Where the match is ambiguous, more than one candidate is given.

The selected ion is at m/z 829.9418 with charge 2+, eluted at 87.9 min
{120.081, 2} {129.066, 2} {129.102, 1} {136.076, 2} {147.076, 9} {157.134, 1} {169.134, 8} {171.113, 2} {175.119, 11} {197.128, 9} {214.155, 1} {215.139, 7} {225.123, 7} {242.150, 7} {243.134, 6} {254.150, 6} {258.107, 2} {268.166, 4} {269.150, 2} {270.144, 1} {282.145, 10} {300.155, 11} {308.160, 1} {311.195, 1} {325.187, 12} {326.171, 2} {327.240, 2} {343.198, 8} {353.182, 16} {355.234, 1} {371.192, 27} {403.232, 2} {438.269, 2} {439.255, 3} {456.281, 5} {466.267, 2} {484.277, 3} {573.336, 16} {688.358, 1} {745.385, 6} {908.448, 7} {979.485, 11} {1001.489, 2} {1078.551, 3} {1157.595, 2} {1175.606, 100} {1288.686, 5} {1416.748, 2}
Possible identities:
1. ELGAIPVAYGDGLLDR | 0.85
2. ELGALPVAYGDGLLDR | 0.10
The sequence fits with Ile and with Leu.
PTMs: none
Molecular formula: C74H119N19O24
Monoisotopic mass: 1657.8675 Da
Precursor error: +0.9 ppm
Explained intensity: 86%
Backbone bonds with an ion: 12 of 15
Observed mass: 1657.869 Da
Stretches of unproven order: E1-L2, G12-L13, L14-D15
Annotated peaks (best match):
{120.081, 2}[?] {129.066, 2}[int. GA] {129.102, 1}[?] {136.076, 2}[Y immonium] {147.076, 9}[?] {157.134, 1}[?] {169.134, 8}[int. PV-CO] {171.113, 2}[int. LG] {175.119, 11}[y1] {197.128, 9}[int. PV] {214.155, 1}[?] {215.139, 7}[a2] {225.123, 7}[b2-H2O] {242.150, 7}[int. LGA] {243.134, 6}[b2] {254.150, 6}[?] {258.107, 2}[?] {268.166, 4}[int. PVA] {269.150, 2}[?] {270.144, 1}[?] {282.145, 10}[b3-H2O] {300.155, 11}[b3] {308.160, 1}[?] {311.195, 1}[?] {325.187, 12}[?] {326.171, 2}[?] {327.240, 2}[?] {343.198, 8}[a4] {353.182, 16}[b4-H2O] {355.234, 1}[int. LGAI] {371.192, 27}[b4] {403.232, 2}[y3] {438.269, 2}[?] {439.255, 3}[?] {456.281, 5}[a5] {466.267, 2}[b5-H2O] {484.277, 3}[b5] {573.336, 16}[y5] {688.358, 1}[y6] {745.385, 6}[y7] {908.448, 7}[y8] {979.485, 11}[y9] {1001.489, 2}[?] {1078.551, 3}[y10] {1157.595, 2}[y11-H2O] {1175.606, 100}[y11] {1288.686, 5}[y12] {1416.748, 2}[y14]

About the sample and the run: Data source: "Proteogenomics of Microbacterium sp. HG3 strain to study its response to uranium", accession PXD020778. Organism of origin: Microbacterium sp. Digested with trypsin. The experiment used Q Exactive HF as its mass spectrometer.